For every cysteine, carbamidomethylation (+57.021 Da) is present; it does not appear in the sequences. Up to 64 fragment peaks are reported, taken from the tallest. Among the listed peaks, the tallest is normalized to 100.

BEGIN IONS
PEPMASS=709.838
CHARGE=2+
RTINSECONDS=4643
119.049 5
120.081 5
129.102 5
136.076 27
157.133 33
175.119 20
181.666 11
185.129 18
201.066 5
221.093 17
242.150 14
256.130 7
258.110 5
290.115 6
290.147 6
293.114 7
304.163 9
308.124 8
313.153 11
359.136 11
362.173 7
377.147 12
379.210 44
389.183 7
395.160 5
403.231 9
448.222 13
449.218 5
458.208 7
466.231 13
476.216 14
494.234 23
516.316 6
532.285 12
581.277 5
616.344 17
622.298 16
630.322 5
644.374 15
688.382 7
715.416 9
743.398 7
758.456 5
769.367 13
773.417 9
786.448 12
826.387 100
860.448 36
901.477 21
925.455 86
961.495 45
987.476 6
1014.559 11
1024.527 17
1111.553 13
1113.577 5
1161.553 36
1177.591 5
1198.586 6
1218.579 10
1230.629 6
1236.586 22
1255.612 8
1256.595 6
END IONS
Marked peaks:
175.119,y1
379.210,y3
494.234,y4
622.298,y5
769.367,y6
826.387,y7
1024.527,y9
1111.553,y10
1198.586,y11
1255.612,y12
221.093,b2
308.124,b3
395.160,b4
925.455,b9
290.115,b3-H2O
377.147,b4-H2O
476.216,b5-H2O
120.081,immonium F
136.076,immonium Y
Top candidate: YGSSVVGFQN(deam)GFR (prob. 99%)
Mods: deamidation on N10
Molecular formula: C64H91N17O20
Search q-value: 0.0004
From protein: ATP-dependent 6-phosphofructokinase (pfkA, P9WID7)
Location: 30-42
Neutral mass: 1417.661 Da

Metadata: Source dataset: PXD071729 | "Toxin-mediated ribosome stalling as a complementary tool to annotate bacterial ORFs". The sample under study is from Mycobacterium tuberculosis H37Rv. Proteolysis was carried out with trypsin. Data acquired on Orbitrap Eclipse.